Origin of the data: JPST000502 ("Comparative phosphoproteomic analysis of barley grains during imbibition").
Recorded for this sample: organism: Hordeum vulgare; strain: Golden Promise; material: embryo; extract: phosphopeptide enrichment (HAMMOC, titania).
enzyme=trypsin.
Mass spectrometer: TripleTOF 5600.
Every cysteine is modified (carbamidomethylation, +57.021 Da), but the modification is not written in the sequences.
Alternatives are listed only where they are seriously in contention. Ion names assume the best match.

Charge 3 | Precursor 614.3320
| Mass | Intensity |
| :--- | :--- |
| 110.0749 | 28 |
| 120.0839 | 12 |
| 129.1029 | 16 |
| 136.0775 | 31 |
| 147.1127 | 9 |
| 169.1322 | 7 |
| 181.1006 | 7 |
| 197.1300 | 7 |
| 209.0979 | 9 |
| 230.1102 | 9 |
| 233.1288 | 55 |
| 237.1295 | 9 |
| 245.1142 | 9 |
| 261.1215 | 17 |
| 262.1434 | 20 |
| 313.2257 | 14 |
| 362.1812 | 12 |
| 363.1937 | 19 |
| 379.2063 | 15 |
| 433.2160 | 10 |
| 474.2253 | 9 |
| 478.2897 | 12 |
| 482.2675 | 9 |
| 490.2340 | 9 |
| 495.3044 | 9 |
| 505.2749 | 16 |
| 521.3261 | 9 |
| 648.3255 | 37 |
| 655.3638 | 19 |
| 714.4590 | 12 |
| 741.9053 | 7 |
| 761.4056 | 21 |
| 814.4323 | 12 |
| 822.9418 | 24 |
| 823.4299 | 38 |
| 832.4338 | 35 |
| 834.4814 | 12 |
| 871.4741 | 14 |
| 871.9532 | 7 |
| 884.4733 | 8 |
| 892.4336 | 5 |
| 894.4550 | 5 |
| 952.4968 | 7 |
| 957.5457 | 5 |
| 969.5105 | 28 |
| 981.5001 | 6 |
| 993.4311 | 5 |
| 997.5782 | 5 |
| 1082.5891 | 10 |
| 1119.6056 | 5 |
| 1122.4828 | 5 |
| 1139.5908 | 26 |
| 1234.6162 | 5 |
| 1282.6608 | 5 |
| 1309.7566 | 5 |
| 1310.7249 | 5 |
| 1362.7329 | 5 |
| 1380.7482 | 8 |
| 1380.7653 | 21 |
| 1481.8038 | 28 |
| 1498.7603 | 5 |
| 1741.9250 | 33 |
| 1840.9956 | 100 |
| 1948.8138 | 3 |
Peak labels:
147.1127  y1
262.1434  y2
363.1937  y3
648.3255  y6
761.4056  y7
832.4338  y8
969.5105  y9
1082.5891  y10
1139.5908  y11
655.3638  y13 2+
1380.7482  y14
1481.8038  y15
822.9418  y16 2+
1741.9250  y17
871.4741  y17 2+
197.1300  b2
505.2749  b10 2+
129.1029  y1-H2O
245.1142  y2-NH3
474.2253  y4-H2O
814.4323  y8-H2O
952.4968  y9-NH3
1362.7329  y14-H2O
169.1322  a2
1840.9956  precursor
490.2340  PYTAG internal
110.0749  H immonium
136.0775  Y immonium
Peptide matches:
1. VPYTAGIGLHAIGVETDK (0.99)
Molecular formula: C83H133N21O26
Precursor mass error: +0.6 ppm
Explained intensity: 61%
Cleavages seen: 14 of 17
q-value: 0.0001
Neutral mass: 1839.974 Da
Residues the ladder does not order: G6-I7, G13-E15